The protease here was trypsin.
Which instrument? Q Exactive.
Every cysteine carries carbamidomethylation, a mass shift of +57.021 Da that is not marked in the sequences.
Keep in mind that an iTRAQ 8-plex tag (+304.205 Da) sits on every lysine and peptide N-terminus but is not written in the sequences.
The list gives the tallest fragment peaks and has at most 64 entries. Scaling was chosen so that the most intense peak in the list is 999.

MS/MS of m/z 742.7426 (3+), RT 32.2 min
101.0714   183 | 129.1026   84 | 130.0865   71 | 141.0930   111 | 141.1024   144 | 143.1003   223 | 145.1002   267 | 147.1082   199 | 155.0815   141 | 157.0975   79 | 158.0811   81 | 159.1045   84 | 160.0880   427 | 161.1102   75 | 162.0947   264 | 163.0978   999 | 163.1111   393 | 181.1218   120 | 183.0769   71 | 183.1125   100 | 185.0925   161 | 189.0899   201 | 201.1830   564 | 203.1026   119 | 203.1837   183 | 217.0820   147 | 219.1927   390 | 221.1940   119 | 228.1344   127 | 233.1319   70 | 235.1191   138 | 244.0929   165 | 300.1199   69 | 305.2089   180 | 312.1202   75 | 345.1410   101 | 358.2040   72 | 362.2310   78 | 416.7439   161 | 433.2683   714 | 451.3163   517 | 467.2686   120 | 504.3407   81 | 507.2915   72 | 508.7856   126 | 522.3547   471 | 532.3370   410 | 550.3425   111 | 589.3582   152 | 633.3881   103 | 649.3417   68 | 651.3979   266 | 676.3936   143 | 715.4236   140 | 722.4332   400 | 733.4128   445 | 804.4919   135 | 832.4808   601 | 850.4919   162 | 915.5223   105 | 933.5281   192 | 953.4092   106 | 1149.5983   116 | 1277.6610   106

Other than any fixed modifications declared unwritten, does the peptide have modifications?
No, there is none to report.

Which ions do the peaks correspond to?
- 451.32: y(1) +K
- 522.35: y(2) +A
- 651.40: y(3) +E
- 722.43: y(4) +A
- 850.49: y(5) +Q
- 433.27: b(1) +Q
- 532.34: b(2) +V
- 589.36: b(3) +G
- 676.39: b(4) +S
- 733.41: b(5) +G
- 832.48: b(6) +V
- 933.53: b(7) +T
- 1149.60: b(9) +TD
- 1277.66: b(10) +Q
- 633.39: y(3)-H2O
- 416.74: y(5)-H2O 2+
- 915.52: b(7)-H2O
- 504.34: a(2)
- 345.14: TDQ internal
- 101.07: immonium Q

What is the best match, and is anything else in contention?
#1 QVGSGVTTDQVQAEAK (0.99)

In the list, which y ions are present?
y1, y2, y3, y4 and y5.

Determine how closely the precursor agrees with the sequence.
The deviation from the calculated m/z of 742.7444 is -2.4 ppm.